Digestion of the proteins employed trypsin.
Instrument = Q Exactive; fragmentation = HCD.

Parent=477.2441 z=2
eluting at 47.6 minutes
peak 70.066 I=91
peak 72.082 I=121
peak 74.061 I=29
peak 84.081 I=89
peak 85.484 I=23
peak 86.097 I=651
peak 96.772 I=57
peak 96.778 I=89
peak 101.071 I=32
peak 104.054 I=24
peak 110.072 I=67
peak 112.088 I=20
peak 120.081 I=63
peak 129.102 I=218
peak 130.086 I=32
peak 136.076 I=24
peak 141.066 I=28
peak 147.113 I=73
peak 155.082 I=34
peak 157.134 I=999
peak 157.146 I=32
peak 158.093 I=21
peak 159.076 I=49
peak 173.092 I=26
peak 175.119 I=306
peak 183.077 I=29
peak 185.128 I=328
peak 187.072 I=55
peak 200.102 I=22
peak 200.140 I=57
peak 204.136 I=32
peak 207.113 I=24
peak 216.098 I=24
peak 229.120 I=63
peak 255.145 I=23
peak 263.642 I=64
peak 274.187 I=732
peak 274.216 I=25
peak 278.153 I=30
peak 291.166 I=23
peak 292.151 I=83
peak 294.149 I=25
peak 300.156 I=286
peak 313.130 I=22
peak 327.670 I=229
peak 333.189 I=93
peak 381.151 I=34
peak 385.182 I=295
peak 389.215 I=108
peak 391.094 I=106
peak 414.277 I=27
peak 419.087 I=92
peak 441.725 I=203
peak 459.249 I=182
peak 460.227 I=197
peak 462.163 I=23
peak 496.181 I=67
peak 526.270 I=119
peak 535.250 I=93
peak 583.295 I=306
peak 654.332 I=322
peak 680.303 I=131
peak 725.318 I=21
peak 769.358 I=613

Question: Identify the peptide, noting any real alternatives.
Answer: ALDAGHDVR - 99%

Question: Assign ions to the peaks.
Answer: 72.082 immonium V | 86.097 immonium L/I | 110.072 immonium H | 112.088 immonium R-NH3 | 157.134 a2+ | 158.093 y1-NH3+ | 159.076 int(DA-CO) | 175.119 y1+ | 185.128 b2+ | 187.072 int(DA) | 229.120 int(LD) | 263.642 y4++ | 274.187 y2+ | 292.151 y5++ | 300.156 b3+ | 327.670 y6++ | 381.151 int(DAGH) | 385.182 y7++ | 389.215 y3+ | 441.725 y8++ | 526.270 y4+ | 583.295 y5+ | 654.332 y6+ | 680.303 b7+ | 769.358 y7+

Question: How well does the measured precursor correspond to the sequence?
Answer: Calculation gives m/z 477.2436, hence an error of +1.1 ppm.